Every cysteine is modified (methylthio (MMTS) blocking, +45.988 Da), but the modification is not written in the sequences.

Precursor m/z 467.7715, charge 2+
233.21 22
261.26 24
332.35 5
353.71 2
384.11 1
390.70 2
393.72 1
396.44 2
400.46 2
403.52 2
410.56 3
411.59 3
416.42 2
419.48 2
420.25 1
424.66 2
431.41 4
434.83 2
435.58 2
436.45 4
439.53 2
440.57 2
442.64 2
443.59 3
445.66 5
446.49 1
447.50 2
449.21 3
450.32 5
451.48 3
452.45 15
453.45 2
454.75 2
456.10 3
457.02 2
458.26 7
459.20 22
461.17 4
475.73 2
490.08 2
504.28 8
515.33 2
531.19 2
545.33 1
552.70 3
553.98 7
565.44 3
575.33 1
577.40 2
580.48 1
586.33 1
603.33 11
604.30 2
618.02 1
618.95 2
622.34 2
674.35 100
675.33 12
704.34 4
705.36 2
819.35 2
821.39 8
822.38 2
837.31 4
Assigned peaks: 504.28 is y5 | 603.33 is y6 +V | 674.35 is y7 +A | 821.39 is y8 +F | 261.26 is b2 +IF | 332.35 is b3 +A | 431.41 is b4 +V | 233.21 is a2 | 604.30 is y6 isotope | 675.33 is y7 isotope | 822.38 is y8 isotope
What it could be: {"IFAVNSVGK": "secure"}
Chemical formula: C43H71N11O12 | Calculated mass: 933.5284 Da | Bonds covered: 4 of 8 | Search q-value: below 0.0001 | Source protein: non-specific serine/threonine protein kinase (BEMITA_LOCUS13833, A0A9P0AP93) | Position in protein: 6932-6940 | Measured neutral mass: 933.528 Da | Stretches of unproven order: N5-K9

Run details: Sampled organism(s): Bemisia tabaci. Conditions of this sample: material: whole adult insects; medium: cotton seedlings. Digestion of the proteins employed trypsin. Spectra were acquired on LTQ Orbitrap Velos. Expect fragment mass errors of up to 0.5 m/z.